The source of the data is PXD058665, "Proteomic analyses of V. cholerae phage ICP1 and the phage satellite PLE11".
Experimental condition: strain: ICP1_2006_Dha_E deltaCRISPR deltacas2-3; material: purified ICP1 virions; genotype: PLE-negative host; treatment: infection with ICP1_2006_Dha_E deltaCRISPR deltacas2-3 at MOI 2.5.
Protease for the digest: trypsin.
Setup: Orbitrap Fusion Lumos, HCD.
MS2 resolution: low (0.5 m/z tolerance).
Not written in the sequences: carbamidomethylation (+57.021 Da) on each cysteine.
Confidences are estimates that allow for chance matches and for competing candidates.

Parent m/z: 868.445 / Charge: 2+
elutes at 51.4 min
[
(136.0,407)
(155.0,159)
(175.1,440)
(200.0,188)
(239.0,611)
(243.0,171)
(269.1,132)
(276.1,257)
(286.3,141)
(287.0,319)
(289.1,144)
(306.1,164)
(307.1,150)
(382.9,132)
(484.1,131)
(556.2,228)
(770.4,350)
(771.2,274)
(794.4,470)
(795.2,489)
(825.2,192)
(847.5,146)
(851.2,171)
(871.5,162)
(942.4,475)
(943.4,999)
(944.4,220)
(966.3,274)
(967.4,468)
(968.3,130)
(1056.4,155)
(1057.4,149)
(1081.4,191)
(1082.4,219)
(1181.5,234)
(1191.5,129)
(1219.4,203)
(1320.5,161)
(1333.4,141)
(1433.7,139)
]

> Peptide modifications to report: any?
No.

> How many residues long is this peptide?
Residues: 15.

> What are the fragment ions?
{"y_1 +R": 175.1, "y_2 +T": 276.1, "y_6": 794.4, "y_8 +GD": 966.3, "y_9 +D": 1081.4, "b_3 +ATN": 287.0, "b_5 +IR": 556.2, "b_7 +VD": 770.4, "b_9 +GD": 942.4, "b_2-H2O": 155.0, "b_3-H2O": 269.1, "Imm-Y": 136.0}

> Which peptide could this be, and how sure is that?
ATNIRVDGDIYNQTR [99%]

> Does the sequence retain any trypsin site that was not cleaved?
The chain stayed uncut after R5, which makes 1.

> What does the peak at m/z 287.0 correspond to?
The signal at m/z 287.0 corresponds to b_3, namely the first 3 residues (ATN), charge 1+.

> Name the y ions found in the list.
y1, y2, y6, y8 and y9.

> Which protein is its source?
Uncharacterized protein ORF77 (ORF77, F1D199, Vibrio phage), residues 2 to 16.